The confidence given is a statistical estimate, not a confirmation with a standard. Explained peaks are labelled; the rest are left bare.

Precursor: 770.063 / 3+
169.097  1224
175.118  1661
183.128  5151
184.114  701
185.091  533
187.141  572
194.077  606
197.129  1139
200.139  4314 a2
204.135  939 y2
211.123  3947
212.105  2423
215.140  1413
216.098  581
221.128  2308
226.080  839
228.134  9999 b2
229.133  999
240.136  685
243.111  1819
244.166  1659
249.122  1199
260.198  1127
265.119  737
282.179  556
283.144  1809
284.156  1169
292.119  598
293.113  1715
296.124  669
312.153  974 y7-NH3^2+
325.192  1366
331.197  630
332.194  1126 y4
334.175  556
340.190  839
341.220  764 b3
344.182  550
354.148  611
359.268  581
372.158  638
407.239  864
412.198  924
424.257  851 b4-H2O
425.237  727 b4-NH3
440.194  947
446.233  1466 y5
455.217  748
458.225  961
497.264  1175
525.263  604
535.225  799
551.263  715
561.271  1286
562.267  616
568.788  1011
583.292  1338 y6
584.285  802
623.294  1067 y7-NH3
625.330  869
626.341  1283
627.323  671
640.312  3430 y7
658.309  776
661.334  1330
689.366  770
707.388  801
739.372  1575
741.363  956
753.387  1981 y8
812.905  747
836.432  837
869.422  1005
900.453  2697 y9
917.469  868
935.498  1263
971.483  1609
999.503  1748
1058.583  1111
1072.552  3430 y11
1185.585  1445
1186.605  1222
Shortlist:
1. LNITFYENQITAFLGHNGAGK 99%
Molecular formula: C105H158N28O31
Intensity explained: 32%
Cleavages seen: 10 of 20
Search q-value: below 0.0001
Neutral mass: 2307.167 Da

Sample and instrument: Organism(s): Mus musculus. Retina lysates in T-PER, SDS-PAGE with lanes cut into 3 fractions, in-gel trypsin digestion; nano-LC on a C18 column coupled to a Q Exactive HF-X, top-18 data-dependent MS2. Recorded for this sample: strain: C57BL/6J; material: retina; extract: global proteome (no glycan enrichment). The proteins had been digested by trypsin.